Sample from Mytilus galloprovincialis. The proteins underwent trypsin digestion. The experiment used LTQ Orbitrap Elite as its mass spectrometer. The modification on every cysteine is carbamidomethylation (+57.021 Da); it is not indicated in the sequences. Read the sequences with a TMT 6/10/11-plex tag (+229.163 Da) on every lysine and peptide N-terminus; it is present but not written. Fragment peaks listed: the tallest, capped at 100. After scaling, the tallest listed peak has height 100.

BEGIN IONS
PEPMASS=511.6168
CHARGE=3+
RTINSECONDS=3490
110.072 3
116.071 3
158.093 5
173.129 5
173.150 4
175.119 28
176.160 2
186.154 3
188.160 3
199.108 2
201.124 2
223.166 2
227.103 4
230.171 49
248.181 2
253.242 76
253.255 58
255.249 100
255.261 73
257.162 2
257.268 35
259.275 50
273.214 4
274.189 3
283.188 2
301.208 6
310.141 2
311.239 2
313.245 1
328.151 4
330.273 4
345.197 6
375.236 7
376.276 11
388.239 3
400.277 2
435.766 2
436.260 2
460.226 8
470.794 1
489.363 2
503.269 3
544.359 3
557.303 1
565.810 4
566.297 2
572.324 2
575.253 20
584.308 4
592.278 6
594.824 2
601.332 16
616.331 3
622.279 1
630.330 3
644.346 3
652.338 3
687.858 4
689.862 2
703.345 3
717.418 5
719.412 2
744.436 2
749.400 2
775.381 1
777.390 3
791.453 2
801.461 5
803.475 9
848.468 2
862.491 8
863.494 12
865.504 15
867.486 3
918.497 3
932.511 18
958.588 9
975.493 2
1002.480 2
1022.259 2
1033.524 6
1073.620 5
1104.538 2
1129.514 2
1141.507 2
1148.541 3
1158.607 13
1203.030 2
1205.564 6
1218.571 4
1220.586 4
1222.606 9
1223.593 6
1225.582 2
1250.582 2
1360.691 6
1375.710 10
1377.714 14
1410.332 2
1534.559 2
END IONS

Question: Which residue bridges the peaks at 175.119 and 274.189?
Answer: The residue mass of valine (V) is 99.068, which matches the gap of 99.070.

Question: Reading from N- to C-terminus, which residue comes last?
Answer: R, arginine.

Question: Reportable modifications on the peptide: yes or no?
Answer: No modification to report.

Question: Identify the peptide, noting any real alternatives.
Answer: DDDKPETVR (almost certain)

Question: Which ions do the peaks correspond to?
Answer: y1-NH3 (158.09), y1 (175.12), intact tag (230.17), y2-NH3 (257.16), y2 (274.19), b1 (345.20), y3 (375.24), b2 (460.23), y6-H2O 2+ (470.79), b3 (575.25), y5-NH3 (584.31), y8 2+ (594.82), y5 (601.33), b7 2+ (630.33), b4 (932.51), y6 (958.59), y7 (1073.62), b6 (1158.61)

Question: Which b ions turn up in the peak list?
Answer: b1, b2, b3, b4, b6 and b7.

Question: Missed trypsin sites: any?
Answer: No.